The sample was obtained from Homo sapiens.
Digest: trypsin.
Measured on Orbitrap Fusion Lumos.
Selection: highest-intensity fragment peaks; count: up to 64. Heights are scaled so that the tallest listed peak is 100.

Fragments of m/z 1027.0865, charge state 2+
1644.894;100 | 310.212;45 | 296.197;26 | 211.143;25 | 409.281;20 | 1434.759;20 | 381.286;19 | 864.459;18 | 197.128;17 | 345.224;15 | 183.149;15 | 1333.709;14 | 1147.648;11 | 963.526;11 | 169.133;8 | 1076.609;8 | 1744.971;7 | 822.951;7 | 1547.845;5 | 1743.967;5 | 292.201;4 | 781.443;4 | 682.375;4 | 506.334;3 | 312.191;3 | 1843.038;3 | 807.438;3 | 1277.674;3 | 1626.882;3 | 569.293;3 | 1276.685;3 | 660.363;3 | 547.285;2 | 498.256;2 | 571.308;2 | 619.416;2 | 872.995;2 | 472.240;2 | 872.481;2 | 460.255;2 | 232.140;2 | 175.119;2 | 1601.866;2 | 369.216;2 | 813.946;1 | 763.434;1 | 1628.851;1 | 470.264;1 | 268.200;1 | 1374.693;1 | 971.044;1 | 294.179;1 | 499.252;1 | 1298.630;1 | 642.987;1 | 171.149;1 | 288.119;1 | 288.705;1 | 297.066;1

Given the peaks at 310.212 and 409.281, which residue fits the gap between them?
The separation is 99.069, consistent with valine (V) at residue mass 99.068.

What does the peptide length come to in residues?
20 amino acid residues.

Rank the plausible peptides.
{"LPVVPITGEALVGFLSDLGR": "99%"}

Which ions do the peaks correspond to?
175.12 y1 +R, 232.14 y2 +G, 345.22 y3 +L, 460.26 y4 +D, 547.29 y5 +S, 660.36 y6 +L, 807.44 y7 +F, 864.46 y8 +G, 963.53 y9 +V, 1076.61 y10 +L, 1147.65 y11 +A, 1276.69 y12 +E, 1333.71 y13 +G, 1434.76 y14 +T, 1547.85 y15 +I, 1644.89 y16 +P, 822.95 y16++, 1743.97 y17 +V, 872.48 y17++, 1843.04 y18 +V, 211.14 b2 +LP, 310.21 b3 +V, 409.28 b4 +V, 506.33 b5 +P, 619.42 b6 +I, 1626.88 y16-H2O, 813.95 y16-H2O++, 292.20 b3-H2O, 183.15 a2, 381.29 a4, 169.13 int PV-CO, 197.13 int PV, 288.12 int TGE, 294.18 int PIT-H2O, 296.20 int PVV, 312.19 int PIT, 369.22 int PITG, 498.26 int PITGE, 569.29 int PITGEA, 1744.97 y17 13C

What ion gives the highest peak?
The peak at m/z 1644.894 is the ion y16, which here means the last 16 residues (PITGEALVGFLSDLGR), charge 1+.

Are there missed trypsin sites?
It has none.